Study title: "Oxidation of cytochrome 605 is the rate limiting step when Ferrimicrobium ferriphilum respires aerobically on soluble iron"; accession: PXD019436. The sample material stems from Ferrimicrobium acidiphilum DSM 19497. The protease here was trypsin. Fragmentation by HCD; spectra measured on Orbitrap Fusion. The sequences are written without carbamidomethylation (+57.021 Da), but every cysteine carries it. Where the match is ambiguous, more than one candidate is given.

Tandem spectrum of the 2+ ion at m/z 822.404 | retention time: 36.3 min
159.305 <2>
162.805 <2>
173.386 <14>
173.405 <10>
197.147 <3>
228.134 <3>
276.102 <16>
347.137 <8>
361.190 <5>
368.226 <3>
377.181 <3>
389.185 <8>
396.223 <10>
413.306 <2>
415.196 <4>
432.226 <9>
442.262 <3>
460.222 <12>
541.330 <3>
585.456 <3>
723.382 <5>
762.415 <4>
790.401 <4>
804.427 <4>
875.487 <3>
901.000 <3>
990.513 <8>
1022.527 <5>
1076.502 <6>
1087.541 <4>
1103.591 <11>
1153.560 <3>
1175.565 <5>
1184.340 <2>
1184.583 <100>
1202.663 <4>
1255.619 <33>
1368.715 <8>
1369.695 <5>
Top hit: AGM[+15.9949]IAPDETTFSFLK (probable, 90%)
Monoisotopic mass: 1642.7913 Da | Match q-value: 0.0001 | Source protein: 3-isopropylmalate dehydratase large subunit (leuC, A0A0D8FWY7) | Residues: 233-247 | Protein's organism: Ferrimicrobium acidiphilum | Observed mass: 1642.793 Da | Order taken from the database: A1-M3, P6-K15
Explained peaks: y10 1184.58, y11 1255.62, y12 1368.72, b3 276.10, b4 389.19, b5 460.22, b5-CH4SO 396.22, a4 361.19, a5 432.23, precursor-CH4SO++ 790.40
Further peaks fit a co-eluting peptide: ITVQVLDITDSQAIK, 2+, precursor 822.46. Ions: y8 875.49, y9 990.51, y10 1103.59, y11 1202.66